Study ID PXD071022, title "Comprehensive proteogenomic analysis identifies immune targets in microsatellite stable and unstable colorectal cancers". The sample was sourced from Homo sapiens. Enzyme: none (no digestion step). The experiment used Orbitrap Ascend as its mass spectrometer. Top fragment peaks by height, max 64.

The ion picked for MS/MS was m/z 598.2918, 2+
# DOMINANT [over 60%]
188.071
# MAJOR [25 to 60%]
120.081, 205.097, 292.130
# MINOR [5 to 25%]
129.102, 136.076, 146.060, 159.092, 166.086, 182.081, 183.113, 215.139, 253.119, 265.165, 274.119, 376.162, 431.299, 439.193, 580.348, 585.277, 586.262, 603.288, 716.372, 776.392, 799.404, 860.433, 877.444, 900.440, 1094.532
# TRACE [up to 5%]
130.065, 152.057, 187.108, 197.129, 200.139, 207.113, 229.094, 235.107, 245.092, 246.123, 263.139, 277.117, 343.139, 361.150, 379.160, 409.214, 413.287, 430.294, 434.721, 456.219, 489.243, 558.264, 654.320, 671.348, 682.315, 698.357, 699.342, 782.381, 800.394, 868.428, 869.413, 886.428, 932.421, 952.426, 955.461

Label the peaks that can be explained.
205.097: y(1) +W; 292.130: y(2) +S; 379.160: y(3) +S; 456.219: b(4); 603.288: b(5) +F; 716.372: b(6) +L; 274.119: y(2)-H2O; 361.150: y(3)-H2O; 439.193: b(4)-NH3; 585.277: b(5)-H2O; 586.262: b(5)-NH3; 698.357: b(6)-H2O; 699.342: b(6)-NH3; 799.404: b(7)-H2O; 800.394: b(7)-NH3; 200.139: a(2); 197.129: int. LT-H2O; 215.139: int. LT; 229.094: int. NN; 376.162: int. NNF; 489.243: int. NNFL; 120.081: immonium F; 159.092: immonium W

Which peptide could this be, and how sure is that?
QVNNFLTSSW 0.99

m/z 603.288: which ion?
The ion observed at m/z 603.288 is b(5). It represents the first 5 residues (QVNNF), charge 1+.

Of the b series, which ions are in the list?
b4, b5 and b6.